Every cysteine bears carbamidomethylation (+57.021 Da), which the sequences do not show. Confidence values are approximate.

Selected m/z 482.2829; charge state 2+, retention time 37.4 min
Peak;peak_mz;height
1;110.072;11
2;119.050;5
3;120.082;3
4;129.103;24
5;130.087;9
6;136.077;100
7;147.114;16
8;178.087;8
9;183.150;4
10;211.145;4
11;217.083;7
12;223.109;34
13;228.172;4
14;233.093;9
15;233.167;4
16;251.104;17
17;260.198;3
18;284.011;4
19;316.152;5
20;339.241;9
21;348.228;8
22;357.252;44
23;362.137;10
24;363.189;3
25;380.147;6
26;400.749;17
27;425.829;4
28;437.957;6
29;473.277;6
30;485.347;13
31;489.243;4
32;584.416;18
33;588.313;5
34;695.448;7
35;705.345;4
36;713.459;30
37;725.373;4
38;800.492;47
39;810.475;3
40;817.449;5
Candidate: YSEVKPLK [almost certain, 99%]
Mods: none
Explained intensity: 87%
Bond coverage: 7 of 7
Protein: Serine/threonine-protein kinase PAK 5 (PAK5, Q9P286)
Residues: 182-189
Labelled peaks: {"y1+": 147.114, "y2+": 260.198, "y3+": 357.252, "y4+": 485.347, "y5+": 584.416, "y6+": 713.459, "y7+": 800.492, "y7++": 400.749, "b2+": 251.104, "b3+": 380.147, "b7+": 817.449, "y1-H2O+": 129.103, "y1-NH3+": 130.087, "y3-H2O+": 339.241, "y6-H2O+": 695.448, "y6-H2O++": 348.228, "b2-H2O+": 233.093, "b3-H2O+": 362.137, "a2+": 223.109, "precursor-H2O++": 473.277, "PL-CO internal": 183.150, "PL internal": 211.145, "SE internal": 217.083, "VK internal": 228.172, "SEV internal": 316.152, "imm Y": 136.077}

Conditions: Source organism: Homo sapiens. Tandem mass spectra were obtained by HCD.